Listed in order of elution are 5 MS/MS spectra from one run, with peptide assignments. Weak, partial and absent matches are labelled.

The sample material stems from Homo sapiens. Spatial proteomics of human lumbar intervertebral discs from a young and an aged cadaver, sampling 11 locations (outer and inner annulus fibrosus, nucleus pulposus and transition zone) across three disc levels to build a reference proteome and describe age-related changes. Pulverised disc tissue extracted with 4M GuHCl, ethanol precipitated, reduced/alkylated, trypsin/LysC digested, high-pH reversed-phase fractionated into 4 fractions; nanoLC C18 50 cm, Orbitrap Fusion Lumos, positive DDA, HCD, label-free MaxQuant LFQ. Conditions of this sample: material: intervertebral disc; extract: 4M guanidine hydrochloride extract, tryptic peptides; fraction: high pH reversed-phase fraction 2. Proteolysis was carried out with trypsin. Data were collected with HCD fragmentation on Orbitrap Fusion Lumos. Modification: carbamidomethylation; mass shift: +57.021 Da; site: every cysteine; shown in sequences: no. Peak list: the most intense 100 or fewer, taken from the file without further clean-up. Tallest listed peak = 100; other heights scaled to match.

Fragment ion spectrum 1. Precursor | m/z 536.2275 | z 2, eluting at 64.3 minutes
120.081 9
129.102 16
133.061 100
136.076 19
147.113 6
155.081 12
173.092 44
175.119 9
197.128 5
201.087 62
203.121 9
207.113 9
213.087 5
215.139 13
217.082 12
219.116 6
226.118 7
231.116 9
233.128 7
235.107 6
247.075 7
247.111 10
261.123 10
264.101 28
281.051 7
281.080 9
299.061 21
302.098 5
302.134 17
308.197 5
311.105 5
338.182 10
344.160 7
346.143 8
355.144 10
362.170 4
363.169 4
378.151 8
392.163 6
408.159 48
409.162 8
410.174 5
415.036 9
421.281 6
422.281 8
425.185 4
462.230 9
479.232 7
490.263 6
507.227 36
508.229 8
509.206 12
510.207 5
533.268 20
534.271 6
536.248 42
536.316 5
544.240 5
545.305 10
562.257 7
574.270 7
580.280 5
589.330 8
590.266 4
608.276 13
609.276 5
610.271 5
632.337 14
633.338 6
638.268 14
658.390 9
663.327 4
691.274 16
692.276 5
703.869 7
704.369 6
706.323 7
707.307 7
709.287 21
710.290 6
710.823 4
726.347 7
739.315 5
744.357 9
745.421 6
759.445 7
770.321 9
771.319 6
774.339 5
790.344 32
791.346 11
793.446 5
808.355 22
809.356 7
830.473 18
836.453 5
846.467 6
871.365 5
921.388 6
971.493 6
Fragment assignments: 133.061 y1 +N, 264.101 y2 +M, 363.169 y3 +V, 770.321 y6 +PYM(+15.99), 871.365 y7 +T, 201.087 b2 +AE, 302.134 b3 +T, 709.287 b6 +PYM(+15.99), 808.355 b7 +V, 247.075 y2-17, 346.143 y3-17, 706.323 y6-64, 544.240 b5-18, 691.274 b6-18, 744.357 b7-64, 790.344 b7-18, 921.388 b8-18, 173.092 a2, 344.160 internal TPY-18, 362.170 internal TPY, 378.151 internal M(+15.99)VM, 408.159 internal PYM(+15.99), 410.174 internal YM(+15.99)V, 507.227 internal PYM(+15.99)V, 509.206 internal TPYM(+15.99), 638.268 internal PYM(+15.99)VM, 136.076 Y immonium, 409.162 internal PYM(+15.99) iso1, 508.229 internal PYM(+15.99)V iso1, 510.207 internal TPYM(+15.99) iso1, 692.276 b6-18 iso1, 710.290 b6 iso1, 771.319 y6 iso1, 791.346 b7-18 iso1, 809.356 b7 iso1
Best match: AETPYM(+15.99)VMN [0.95]
Mods: oxidation on M6; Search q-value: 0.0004; Species: Homo sapiens

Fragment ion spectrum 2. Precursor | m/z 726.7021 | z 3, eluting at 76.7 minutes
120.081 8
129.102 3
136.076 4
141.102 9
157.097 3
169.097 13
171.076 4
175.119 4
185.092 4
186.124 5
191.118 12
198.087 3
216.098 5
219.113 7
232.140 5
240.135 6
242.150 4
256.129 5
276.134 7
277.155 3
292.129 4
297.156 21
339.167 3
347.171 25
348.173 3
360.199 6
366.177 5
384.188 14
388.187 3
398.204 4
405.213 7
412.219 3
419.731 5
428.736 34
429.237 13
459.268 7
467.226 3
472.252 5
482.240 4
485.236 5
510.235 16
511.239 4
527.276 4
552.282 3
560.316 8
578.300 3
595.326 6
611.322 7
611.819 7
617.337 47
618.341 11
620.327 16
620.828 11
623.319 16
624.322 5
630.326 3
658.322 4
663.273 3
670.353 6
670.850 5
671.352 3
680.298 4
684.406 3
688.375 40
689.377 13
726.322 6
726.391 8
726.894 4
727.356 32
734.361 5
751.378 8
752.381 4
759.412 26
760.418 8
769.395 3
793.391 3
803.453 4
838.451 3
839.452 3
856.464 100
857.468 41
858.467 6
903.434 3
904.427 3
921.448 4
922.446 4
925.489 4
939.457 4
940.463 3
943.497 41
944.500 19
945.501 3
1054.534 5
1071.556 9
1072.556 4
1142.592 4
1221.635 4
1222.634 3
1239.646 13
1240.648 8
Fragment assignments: 175.119 y1 +R, 232.140 y2 +G, 360.199 y3 +Q, 459.268 y4 +V, 560.316 y5 +T, 617.337 y6 +G, 688.375 y7 +A, 759.412 y8 +A, 856.464 y9 +P, 428.736 y9^2+, 943.497 y10 +S, 472.252 y10^2+, 1071.556 y11 +Q, 1142.592 y12 +A, 1239.646 y13 +P, 620.327 y13^2+, 219.113 b2 +AF, 347.171 b3 +Q, 510.235 b4 +Y, 623.319 b5 +L, 751.378 b6 +Q, 939.457 b8 +ST, 838.451 y9-18, 419.731 y9-18^2+, 925.489 y10-18, 1054.534 y11-17, 527.276 y11-18^2+, 1221.635 y13-18, 611.322 y13-18^2+, 769.395 y16-18^2+, 921.448 b8-18, 191.118 a2, 482.240 a4, 595.326 a5, 141.102 internal PA-28, 157.097 internal SP-28, 169.097 internal PA, 185.092 internal SP, 198.087 internal QS-18, 216.098 internal QS, 240.135 internal PAA, 242.150 internal LQ, 256.129 internal SPA, 276.134 internal FQ, 277.155 internal YL, 292.129 internal QY, 297.156 internal PAQ, 384.188 internal PAQS, 398.204 internal TPAQ, 405.213 internal QYL, 552.282 internal FQYL, 120.081 F immonium, 136.076 Y immonium, 348.173 b3 iso1, 429.237 y9^2+ iso1, 511.239 b4 iso1, 611.819 y13-18^2+ iso1, 618.341 y6 iso1, 620.828 y13^2+ iso1, 624.322 b5 iso1, 689.377 y7 iso1, 752.381 b6 iso1, 760.418 y8 iso1, 839.452 y9-18 iso1, 857.468 y9 iso1, 858.467 y9 iso2, 922.446 b8-18 iso1, 940.463 b8 iso1, 944.500 y10 iso1, 945.501 y10 iso2, 1072.556 y11 iso1, 1222.634 y13-18 iso1, 1240.648 y13 iso1
Best match: AFQYLQSTPAQSPAAGTVQGR [0.99]
Mods: none; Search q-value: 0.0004; Species: Homo sapiens

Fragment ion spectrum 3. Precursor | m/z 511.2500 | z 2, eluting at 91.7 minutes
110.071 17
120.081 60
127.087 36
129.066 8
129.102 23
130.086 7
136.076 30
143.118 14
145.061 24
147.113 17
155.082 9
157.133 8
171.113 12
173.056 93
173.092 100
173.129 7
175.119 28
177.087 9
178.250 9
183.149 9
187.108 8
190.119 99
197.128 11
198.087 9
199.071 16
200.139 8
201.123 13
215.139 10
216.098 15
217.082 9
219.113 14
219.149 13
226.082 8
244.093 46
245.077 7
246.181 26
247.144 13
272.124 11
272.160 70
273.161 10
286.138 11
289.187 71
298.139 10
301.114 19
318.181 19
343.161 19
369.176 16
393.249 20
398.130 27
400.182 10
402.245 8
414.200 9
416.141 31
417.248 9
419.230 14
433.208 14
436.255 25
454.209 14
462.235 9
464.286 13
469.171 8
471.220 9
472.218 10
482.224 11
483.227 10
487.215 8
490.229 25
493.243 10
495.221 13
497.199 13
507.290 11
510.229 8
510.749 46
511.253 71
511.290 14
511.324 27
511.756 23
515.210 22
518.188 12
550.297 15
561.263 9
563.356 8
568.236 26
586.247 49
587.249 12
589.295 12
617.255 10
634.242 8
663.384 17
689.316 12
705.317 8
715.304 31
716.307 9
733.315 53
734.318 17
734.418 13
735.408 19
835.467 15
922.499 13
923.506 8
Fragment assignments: 289.187 y2 +IR(+0.98), 436.255 y3 +F, 507.290 y4 +A, 173.056 b2 +DG, 244.093 b3 +A, 301.114 b4 +G, 416.141 b5 +D, 515.210 b6 +V, 586.247 b7 +A, 733.315 b8 +F, 272.160 y2-17, 419.230 y3-17, 226.082 b3-18, 398.130 b5-18, 497.199 b6-18, 568.236 b7-18, 715.304 b8-18, 145.061 a2, 216.098 a3, 487.215 a6, 705.317 a8, 511.253 parent^2+, 272.124 internal GDV, 286.138 internal DVA, 318.181 internal VAF, 343.161 internal AGDV, 433.208 internal DVAF, 120.081 F immonium, 273.161 y2-17 iso1, 511.756 parent^2+ iso1, 587.249 b7 iso1, 716.307 b8-18 iso1, 734.318 b8 iso1
Best match: DGAGDVAFIR(+0.98) [0.90]
Mods: citrullination on R10; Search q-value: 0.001; Species: Homo sapiens

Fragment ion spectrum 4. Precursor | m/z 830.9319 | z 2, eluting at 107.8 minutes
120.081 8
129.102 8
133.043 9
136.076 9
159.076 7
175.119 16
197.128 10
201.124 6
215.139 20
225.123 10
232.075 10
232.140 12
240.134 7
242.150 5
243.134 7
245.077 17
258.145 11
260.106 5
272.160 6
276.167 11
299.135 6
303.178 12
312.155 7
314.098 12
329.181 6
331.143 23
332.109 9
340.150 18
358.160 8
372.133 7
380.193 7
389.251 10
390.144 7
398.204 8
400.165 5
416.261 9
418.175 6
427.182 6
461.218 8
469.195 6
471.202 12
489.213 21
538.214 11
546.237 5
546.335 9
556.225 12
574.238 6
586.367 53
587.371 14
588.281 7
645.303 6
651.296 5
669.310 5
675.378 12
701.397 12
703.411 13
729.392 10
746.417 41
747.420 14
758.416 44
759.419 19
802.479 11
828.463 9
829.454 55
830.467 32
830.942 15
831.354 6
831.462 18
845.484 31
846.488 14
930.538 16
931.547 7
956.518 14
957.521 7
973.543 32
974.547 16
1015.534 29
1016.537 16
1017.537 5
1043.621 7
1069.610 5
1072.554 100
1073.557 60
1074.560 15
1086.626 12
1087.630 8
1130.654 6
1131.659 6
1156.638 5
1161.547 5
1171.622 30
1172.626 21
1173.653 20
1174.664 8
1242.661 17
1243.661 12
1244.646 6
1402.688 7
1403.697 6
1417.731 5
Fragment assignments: 175.119 y1 +R, 276.167 y2 +T, 389.251 y3 +L, 973.543 y8, 1086.626 y9 +L, 1173.653 y10 +S, 1417.731 y12 +DE, 243.134 b2 +EL, 358.160 b3 +D, 574.238 b5 +ES, 956.518 y8-17, 1069.610 y9-17, 1156.638 y10-17, 225.123 b2-18, 340.150 b3-18, 469.195 b4-18, 556.225 b5-18, 669.310 b6-18, 215.139 a2, 546.237 a5, 314.098 internal DES-18, 332.109 internal DES, 957.521 y8-17 iso1, 974.547 y8 iso1, 1087.630 y9 iso1, 1174.664 y10 iso1
Best match: ELDESLQ(+0.98)VAERLTR selected as M+1 [0.65]

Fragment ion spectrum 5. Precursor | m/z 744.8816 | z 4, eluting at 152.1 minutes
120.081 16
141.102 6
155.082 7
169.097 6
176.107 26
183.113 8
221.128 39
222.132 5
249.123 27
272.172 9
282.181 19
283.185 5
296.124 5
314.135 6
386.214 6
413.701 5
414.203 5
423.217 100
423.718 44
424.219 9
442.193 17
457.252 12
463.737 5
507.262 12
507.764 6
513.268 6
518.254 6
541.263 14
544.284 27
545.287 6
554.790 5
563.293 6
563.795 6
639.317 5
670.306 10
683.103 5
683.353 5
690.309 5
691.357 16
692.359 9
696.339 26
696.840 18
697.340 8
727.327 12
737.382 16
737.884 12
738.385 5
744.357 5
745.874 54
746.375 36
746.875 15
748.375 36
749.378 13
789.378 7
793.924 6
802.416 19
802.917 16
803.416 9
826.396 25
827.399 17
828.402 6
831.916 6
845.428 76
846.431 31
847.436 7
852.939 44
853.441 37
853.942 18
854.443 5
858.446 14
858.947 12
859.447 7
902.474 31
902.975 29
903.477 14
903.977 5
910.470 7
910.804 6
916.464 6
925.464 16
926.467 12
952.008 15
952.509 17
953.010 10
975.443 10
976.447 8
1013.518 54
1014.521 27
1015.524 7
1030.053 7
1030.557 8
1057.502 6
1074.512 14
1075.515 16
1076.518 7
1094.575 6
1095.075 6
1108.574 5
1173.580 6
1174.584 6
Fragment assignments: 272.172 y2 +PR, 386.214 y3 +N, 457.252 y4 +A, 544.284 y5 +S, 691.357 y6 +F, 748.375 y7 +G, 845.428 y8 +P, 423.217 y8^2+, 916.464 y9 +A, 1013.518 y10 +P, 507.262 y10^2+, 639.317 y12^2+ +LE(+21.98), 696.339 y13^2+ +N, 802.416 y15^2+ +LV, 852.939 y16^2+ +T, 902.474 y17^2+ +V, 952.008 y18^2+ +V, 1030.053 y20^2+ +GV, 1094.575 y21^2+ +E, 249.123 b2 +FT, 690.309 b6, 789.378 b7 +V, 975.443 b9 +EG, 1074.512 b10 +V, 1173.580 b11 +V, 221.128 a2, 141.102 internal PA-28, 155.082 internal PG, 169.097 internal PA, 296.124 internal PSE-18, 314.135 internal PSE, 442.193 internal PSEQ, 541.263 internal PSEQV, 670.306 internal PSEQVE, 120.081 F immonium, 222.132 a2 iso1, 423.718 y8^2+ iso1, 424.219 y8^2+ iso2, 507.764 y10^2+ iso1, 545.287 y5 iso1, 692.359 y6 iso1, 696.840 y13^2+ iso1, 697.340 y13^2+ iso2, 749.378 y7 iso1, 802.917 y15^2+ iso1, 803.416 y15^2+ iso2, 846.431 y8 iso1, 847.436 y8 iso2, 853.441 y16^2+ iso1, 853.942 y16^2+ iso2, 854.443 y16^2+ iso3, 902.975 y17^2+ iso1, 903.477 y17^2+ iso2, 903.977 y17^2+ iso3, 952.509 y18^2+ iso1, 953.010 y18^2+ iso2, 976.447 b9 iso1, 1014.521 y10 iso1, 1015.524 y10 iso2, 1030.557 y20^2+ iso1, 1075.515 b10 iso1, 1076.518 b10 iso2, 1095.075 y21^2+ iso1, 1174.584 b11 iso1
Best match: FTPSEQVEGVVVTLVNLEPAPGFSANPR and a sodium ion in place of a proton (+21.982 Da), position not fixed by the fragments [0.90]
Species: Homo sapiens